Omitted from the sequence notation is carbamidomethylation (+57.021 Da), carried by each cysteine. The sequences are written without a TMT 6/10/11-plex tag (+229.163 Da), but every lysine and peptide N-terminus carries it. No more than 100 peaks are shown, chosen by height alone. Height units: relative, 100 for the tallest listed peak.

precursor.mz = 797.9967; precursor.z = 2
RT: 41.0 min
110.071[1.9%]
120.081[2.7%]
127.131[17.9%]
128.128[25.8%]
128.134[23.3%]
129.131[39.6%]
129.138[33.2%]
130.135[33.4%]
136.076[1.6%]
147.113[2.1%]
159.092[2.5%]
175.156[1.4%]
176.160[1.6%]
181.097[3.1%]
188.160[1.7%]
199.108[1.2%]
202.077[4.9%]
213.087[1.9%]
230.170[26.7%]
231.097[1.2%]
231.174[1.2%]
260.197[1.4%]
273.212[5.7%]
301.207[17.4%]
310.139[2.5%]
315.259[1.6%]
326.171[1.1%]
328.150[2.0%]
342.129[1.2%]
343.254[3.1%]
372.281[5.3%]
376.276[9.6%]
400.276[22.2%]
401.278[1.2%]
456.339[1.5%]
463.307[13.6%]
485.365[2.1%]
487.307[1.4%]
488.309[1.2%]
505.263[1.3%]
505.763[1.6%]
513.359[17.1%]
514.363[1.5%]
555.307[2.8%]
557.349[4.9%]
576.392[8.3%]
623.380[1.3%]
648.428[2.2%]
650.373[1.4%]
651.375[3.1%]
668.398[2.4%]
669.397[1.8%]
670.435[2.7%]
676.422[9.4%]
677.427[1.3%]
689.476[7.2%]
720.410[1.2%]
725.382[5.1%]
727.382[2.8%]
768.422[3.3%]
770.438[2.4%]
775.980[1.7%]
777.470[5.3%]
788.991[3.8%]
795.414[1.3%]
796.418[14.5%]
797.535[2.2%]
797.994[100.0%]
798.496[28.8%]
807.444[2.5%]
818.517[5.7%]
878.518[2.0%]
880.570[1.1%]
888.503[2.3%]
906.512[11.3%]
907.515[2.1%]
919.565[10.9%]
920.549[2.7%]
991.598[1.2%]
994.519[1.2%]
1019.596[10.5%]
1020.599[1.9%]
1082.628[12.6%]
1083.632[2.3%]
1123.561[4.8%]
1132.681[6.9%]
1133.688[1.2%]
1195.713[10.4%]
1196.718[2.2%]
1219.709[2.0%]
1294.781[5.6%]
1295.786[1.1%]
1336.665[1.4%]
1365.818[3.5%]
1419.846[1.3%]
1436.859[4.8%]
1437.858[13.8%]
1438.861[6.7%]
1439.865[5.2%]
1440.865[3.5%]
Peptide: AVLYTELLSK
Match probability: 99%
Precursor error: +2.6 ppm; Matched intensity: 79%; Precursor neutral mass: 1593.979 Da; Order not shown by the fragments: none
Matched peaks: 127.13: reporter ion, 128.13: reporter ion, 128.13: reporter ion, 129.13: reporter ion, 129.14: reporter ion, 130.14: reporter ion, 136.08: immonium Y, 213.09: internal-TE-H2O, 230.17: intact tag, 231.10: internal-TE, 231.17: intact tag M+1, 273.21: a(1), 301.21: b(1), 372.28: a(2), 376.28: y(1), 400.28: b(2), 401.28: b(2) M+1, 463.31: y(2), 485.37: a(3), 513.36: b(3), 514.36: b(3) M+1, 576.39: y(3), 648.43: a(4), 676.42: b(4), 677.43: b(4) M+1, 689.48: y(4), 777.47: b(5), 788.99: precursor-H2O^2+, 797.99: precursor^2+, 798.50: precursor^2+ M+1, 818.52: y(5), 878.52: a(6), 888.50: b(6)-H2O, 906.51: b(6), 907.52: b(6) M+1, 919.57: y(6), 991.60: a(7), 1019.60: b(7), 1020.60: b(7) M+1, 1082.63: y(7), 1083.63: y(7) M+1, 1132.68: b(8), 1133.69: b(8) M+1, 1195.71: y(8), 1196.72: y(8) M+1, 1219.71: b(9), 1294.78: y(9), 1295.79: y(9) M+1

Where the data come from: Origin (species): Chryseobacterium sp. P567. The sample: strain: WX1; material: cells; time: 24 h; medium: doxycycline degradation medium. Digestion protease: trypsin. The fragmentation method was HCD, and the measurements were made on Orbitrap Exploris 480.